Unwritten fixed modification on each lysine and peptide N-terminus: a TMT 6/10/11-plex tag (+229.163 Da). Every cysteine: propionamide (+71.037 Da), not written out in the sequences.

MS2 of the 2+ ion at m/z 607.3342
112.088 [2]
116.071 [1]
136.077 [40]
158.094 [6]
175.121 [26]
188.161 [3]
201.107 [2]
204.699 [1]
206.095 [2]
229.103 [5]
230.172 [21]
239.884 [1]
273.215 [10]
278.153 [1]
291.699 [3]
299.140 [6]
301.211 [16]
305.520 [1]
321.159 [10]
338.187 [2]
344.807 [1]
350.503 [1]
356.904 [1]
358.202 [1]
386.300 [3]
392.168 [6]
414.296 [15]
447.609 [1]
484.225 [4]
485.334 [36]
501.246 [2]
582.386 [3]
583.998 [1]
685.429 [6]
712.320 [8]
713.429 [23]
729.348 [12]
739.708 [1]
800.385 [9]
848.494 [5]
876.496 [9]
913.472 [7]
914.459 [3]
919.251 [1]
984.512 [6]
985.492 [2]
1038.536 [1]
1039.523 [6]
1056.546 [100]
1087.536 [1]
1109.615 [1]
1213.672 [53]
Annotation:
- y1 +R, 175.121
- y2 +Y, 338.187
- y3 +Y, 501.246
- y5 +PM, 729.348
- y6 +A, 800.385
- y7 +L, 913.472
- b1 +A, 301.211
- b2 +L, 414.296
- b3 +A, 485.334
- b4 +P, 582.386
- b5 +M, 713.429
- b6 +Y, 876.496
- y1-17, 158.094
- y2-17, 321.159
- y3-17, 484.225
- y5-17, 712.320
- a1, 273.215
- a2, 386.300
- a5, 685.429
- a6, 848.494
- precursor, 1213.672
- int PM-28, 201.107
- int PM, 229.103
- int PMY, 392.168
- imm R-17, 112.088
- imm Y, 136.077
- tag ion, 230.172
Sequence: ALAPMYYR (firm)
Modifications: only the fixed ones
Calculated mass: 1212.6528 Da
Backbone bonds with an ion: 7 of 7
From protein: Ras-related protein Rab-22A (Rab22a, P35285)
Organism: Mus musculus
Residues the ladder does not order: none

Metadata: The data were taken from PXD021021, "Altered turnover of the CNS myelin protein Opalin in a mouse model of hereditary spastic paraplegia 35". The sample material stems from Mus musculus. Sample conditions: material: brain myelin; mixed conditions: wild type and FA2H knockout at 6, 13 and 17 months. Digested with trypsin. Spectrometer: LTQ Orbitrap Velos. Fragment m/z values are singly charged equivalents where a charge could be assigned, and as recorded otherwise.